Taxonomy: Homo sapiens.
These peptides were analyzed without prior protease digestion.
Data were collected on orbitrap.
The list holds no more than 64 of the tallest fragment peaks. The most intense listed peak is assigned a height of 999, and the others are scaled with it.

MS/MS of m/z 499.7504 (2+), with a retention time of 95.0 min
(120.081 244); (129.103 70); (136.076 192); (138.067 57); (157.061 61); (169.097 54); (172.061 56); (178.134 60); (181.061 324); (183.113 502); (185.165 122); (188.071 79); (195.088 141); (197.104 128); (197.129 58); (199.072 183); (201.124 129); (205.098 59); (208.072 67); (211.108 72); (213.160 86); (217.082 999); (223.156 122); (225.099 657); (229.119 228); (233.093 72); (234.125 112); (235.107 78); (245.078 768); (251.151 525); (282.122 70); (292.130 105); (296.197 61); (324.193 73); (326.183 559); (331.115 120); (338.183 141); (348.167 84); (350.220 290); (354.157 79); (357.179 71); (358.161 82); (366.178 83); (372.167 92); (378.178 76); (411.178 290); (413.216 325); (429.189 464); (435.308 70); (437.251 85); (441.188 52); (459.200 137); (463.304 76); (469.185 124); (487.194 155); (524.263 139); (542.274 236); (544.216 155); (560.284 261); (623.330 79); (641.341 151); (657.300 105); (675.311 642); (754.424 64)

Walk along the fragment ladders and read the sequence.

With a charge of 2+, the precursor at m/z 499.7504 amounts to 997.486 Da as a neutral molecule.

y ladder (C-terminus first), start = water + proton (19.018):
y1 205.098: +186.080 = W
y2 292.130: +87.032 = S
y3 429.189: +137.059 = H
y4 542.274: +113.085 = L/I
y5 641.341: +99.067 = V
y6 754.424: +113.083 = L/I
From the last y ion up to MH+: 244.07 = a gap that could be D + E, or M(+15.99) + P

Reading the b ions from the N-terminus, with a proton (1.007) as the start:
b2 245.078: +244.071 = a gap that could be D + E, or M(+15.99) + P
b3 358.161: +113.083 = L/I

These steps get as far as (244.071 Da)LVLHSW, leaving the gaps open. L = Leu or Ile.

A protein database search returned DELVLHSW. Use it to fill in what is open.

The gap of 244.071 is DE, calculated 244.070.
Calculated mass 997.487 Da; observed 997.486 Da.

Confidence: almost certain, 99%
Explained peaks: 205.098 -> y1, 292.130 -> y2, 429.189 -> y3, 542.274 -> y4, 641.341 -> y5, 754.424 -> y6, 245.078 -> b2, 358.161 -> b3, 411.178 -> y3-18, 524.263 -> y4-18, 623.330 -> y5-18, 217.082 -> a2, 338.183 -> internal LHS, 350.220 -> internal VLH, 437.251 -> internal VLHS, 463.304 -> internal LVLH